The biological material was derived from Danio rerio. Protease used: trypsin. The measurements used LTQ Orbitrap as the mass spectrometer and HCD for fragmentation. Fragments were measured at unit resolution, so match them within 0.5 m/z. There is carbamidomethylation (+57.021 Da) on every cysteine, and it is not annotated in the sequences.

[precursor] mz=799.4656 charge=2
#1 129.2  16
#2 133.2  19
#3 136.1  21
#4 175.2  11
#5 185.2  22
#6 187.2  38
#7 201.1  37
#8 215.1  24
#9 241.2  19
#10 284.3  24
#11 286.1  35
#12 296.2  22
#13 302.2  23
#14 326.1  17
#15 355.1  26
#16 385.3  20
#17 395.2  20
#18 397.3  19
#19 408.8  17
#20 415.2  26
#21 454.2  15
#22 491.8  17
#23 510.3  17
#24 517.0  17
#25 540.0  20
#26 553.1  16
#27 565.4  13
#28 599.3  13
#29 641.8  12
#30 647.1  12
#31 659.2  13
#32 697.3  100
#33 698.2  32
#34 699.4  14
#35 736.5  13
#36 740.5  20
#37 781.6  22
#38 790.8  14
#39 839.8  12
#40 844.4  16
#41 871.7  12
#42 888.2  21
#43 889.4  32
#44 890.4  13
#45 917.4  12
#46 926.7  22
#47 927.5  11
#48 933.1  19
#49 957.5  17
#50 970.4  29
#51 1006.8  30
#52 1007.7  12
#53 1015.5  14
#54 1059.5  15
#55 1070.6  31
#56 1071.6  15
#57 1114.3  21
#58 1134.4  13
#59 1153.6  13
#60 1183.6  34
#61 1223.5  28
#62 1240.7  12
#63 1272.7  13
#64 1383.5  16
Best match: TLSLILLM(ox)PPEQVK 99%
Elemental formula: C73H128N16O21S
Share of listed intensity explained: 32%
Protein's organism: Danio rerio
Ion assignments: {"697.3": "y6", "844.4": "y7", "957.5": "y8", "1070.6": "y9", "1183.6": "y10", "1383.5": "y12", "215.1": "b2", "302.2": "b3", "415.2": "b4", "397.3": "b4-H2O", "510.3": "b5-H2O", "736.5": "b7-H2O", "187.2": "a2", "698.2": "y6+i", "1071.6": "y9+i"}